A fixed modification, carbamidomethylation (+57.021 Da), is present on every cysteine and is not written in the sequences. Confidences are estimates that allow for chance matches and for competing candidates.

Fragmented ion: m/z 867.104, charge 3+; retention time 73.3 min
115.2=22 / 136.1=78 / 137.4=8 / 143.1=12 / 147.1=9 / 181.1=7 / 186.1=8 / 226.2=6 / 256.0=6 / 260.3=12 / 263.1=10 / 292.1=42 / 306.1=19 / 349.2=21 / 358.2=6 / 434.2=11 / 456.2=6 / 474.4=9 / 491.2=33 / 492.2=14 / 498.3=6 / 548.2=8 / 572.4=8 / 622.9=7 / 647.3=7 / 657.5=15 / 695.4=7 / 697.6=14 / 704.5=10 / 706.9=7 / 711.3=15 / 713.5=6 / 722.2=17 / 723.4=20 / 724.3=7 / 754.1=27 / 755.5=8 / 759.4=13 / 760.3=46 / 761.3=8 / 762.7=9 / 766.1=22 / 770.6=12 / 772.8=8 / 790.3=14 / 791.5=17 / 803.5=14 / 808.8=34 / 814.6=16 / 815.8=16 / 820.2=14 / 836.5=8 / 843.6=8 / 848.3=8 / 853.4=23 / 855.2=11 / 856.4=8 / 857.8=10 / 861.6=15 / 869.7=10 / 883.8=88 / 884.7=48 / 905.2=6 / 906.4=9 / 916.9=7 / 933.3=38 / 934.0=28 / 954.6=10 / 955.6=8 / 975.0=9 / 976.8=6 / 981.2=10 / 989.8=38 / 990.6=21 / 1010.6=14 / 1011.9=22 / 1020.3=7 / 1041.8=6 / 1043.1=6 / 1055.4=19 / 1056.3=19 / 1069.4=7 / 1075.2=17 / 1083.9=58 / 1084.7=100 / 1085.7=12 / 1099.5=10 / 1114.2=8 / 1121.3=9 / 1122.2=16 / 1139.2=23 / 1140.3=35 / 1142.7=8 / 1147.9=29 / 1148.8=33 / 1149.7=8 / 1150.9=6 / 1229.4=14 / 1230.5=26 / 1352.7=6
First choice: [+43.0058]-VYQGMIVGEHNRENDLEVNVLK
Conf.: 85%
Runners-up: anything else, 15%
PTMs: carbamylation on the N-terminus
Calculated monoisotopic mass: 2598.2860 Da
Cleavages seen: 14 of 21
Protein match: Large ribosomal subunit assembly factor BipA (typA, A0A1S1P7R4)
Fragment assignments: {"147.1": "y1", "260.3": "y2", "572.4": "y5", "814.6": "y7", "722.2": "y12 2+", "855.2": "y14 2+", "883.8": "y15 2+", "933.3": "y16 2+", "989.8": "y17 2+", "1083.9": "y19 2+", "1147.9": "y20 2+", "1229.4": "y21 2+", "143.1": "b1", "306.1": "b2", "434.2": "b3", "491.2": "b4", "1121.3": "b19 2+", "136.1": "imm. Y", "492.2": "b4 M+1"}

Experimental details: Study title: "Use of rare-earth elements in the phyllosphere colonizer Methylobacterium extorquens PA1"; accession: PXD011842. Sampled organism(s): Methylorubrum extorquens PA1. The sample: strain: PA1; material: bacterial cells. The enzyme used for digestion was trypsin. Fragmentation by HCD; spectra measured on Orbitrap Fusion. Fragments were measured at unit resolution, so match them within 0.5 m/z.